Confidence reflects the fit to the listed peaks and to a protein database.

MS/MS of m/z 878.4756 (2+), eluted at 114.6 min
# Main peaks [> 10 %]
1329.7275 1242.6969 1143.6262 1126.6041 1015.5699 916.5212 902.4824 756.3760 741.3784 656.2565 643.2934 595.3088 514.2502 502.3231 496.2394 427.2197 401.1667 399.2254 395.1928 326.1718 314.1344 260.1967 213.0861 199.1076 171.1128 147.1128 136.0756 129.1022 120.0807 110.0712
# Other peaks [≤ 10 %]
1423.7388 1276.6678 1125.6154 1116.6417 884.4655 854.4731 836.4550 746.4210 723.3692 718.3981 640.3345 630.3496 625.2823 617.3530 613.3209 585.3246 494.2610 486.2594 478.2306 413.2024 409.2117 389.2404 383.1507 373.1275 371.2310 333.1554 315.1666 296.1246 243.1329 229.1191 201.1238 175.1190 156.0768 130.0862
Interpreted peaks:
mz,ion
147.1128,y1 +K
260.1967,y2 +L
389.2404,y3 +E
502.3231,y4 +L
617.3530,y5 +D
718.3981,y6 +T
902.4824,y8 +PS
1015.5699,y9 +L
1143.6262,y10 +Q
1242.6969,y11 +V
1329.7275,y12 +S
199.1076,b2 +TP
314.1344,b3 +D
427.2197,b4 +L
514.2502,b5 +S
613.3209,b6 +V
741.3784,b7 +Q
129.1022,y1-H2O
130.0862,y1-NH3
371.2310,y3-H2O
884.4655,y8-H2O
1125.6154,y10-H2O
1126.6041,y10-NH3
296.1246,b3-H2O
409.2117,b4-H2O
496.2394,b5-H2O
595.3088,b6-H2O
723.3692,b7-H2O
836.4550,b8-H2O
171.1128,a2
399.2254,a4
486.2594,a5
585.3246,a6
201.1238,LS internal
213.0861,PD internal
229.1191,DL internal
243.1329,LE internal
315.1666,SVQ internal
326.1718,PDL internal
401.1667,PSTD internal
413.2024,PDLS internal
640.3345,PDLSVQ internal
643.2934,PSTDLE internal
Potential peptides:
- TPDLSVQLPSTDLELK (75%)
Neutral mass: 1754.937 Da

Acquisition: The sample originates from Mus musculus. The peptides result from digestion with trypsin. Spectra were recorded on Orbitrap Exploris 480 using HCD fragmentation.